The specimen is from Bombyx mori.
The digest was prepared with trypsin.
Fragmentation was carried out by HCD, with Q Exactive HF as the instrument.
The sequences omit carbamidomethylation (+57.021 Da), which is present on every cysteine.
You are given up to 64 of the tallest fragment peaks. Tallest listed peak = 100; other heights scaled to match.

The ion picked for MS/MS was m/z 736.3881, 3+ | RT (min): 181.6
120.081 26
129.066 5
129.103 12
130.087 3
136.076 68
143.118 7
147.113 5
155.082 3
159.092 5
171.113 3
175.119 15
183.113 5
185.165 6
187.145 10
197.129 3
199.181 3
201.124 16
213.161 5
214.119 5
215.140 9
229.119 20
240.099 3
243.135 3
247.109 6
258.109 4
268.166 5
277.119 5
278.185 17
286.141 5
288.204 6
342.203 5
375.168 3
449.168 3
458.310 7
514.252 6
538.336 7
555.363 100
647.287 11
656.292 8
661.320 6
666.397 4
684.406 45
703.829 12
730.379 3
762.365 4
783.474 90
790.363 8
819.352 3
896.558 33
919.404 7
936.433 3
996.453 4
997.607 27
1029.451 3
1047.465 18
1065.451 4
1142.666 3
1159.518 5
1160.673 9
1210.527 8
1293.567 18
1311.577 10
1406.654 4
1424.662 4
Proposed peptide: LDIGDFEEQYTIVEPGLIR (confident)
Mods: none; Mass error: +12.1 ppm; Backbone bonds with an ion: 15 of 18; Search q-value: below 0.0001; Source protein: Nidogen (100286769, A0A8R2G7Q2); Observed mass: 2206.142 Da; Order not shown by the fragments: L1-D2, G4-D5, G16-L17
Fragment assignments:
m/z 175.119: y1+
m/z 288.204: y2+
m/z 458.310: y4+
m/z 555.363: y5+
m/z 278.185: y5++
m/z 684.406: y6+
m/z 783.474: y7+
m/z 896.558: y8+
m/z 997.607: y9+
m/z 1160.673: y10+
m/z 229.119: b2+
m/z 342.203: b3+
m/z 514.252: b5+
m/z 661.320: b6+
m/z 790.363: b7+
m/z 919.404: b8+
m/z 1047.465: b9+
m/z 1210.527: b10+
m/z 1311.577: b11+
m/z 1424.662: b12+
m/z 538.336: y5-NH3+
m/z 666.397: y6-H2O+
m/z 1142.666: y10-H2O+
m/z 1029.451: b9-H2O+
m/z 1293.567: b11-H2O+
m/z 1406.654: b12-H2O+
m/z 201.124: a2+
m/z 762.365: a7+
m/z 730.379: prec-H2O+++
m/z 143.118: IG-CO internal
m/z 155.082: PG internal
m/z 171.113: IG internal
m/z 185.165: IV-CO internal
m/z 187.145: TI-CO internal
m/z 197.129: TI-H2O internal
m/z 213.161: IV internal
m/z 215.140: TI internal
m/z 240.099: EQ-H2O internal
m/z 258.109: EQ internal
m/z 268.166: PGL internal
m/z 277.119: FE internal
m/z 286.141: DIG internal
m/z 449.168: GDFE internal
m/z 120.081: imm(F)
m/z 136.076: imm(Y)